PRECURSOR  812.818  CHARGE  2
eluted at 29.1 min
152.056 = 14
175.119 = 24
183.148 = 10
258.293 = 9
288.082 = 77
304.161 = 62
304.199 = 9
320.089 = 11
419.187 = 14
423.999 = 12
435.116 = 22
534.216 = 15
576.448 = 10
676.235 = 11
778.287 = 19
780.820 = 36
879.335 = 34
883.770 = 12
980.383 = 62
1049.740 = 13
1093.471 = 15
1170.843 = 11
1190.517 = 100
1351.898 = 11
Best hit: DGDM(ox)PLTTEDDDER
Chance of being right: 99%
Explained intensity: 80% | Organism: Cupriavidus metallidurans | Order not fixed by the main ion series: D1-D3, E9-D10
Fragment matches: y1 at 175.119 | y2 at 304.161 | y3 at 419.187 | y4 at 534.216 | y6 at 778.287 | y7 at 879.335 | y8 at 980.383 | y9 at 1093.471 | y10 at 1190.517 | b3 at 288.082 | b4 at 435.116 | parent-CH4SO++ at 780.820 | GDM(ox) internal at 320.089

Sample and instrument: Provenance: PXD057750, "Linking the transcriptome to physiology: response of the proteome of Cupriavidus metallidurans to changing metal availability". Sample species: Cupriavidus metallidurans CH34. Sample conditions: medium: Tris-buffered mineral salt medium with sodium gluconate. The proteins were cleaved with trypsin. Spectra from Orbitrap Exploris 480, fragmentation method HCD.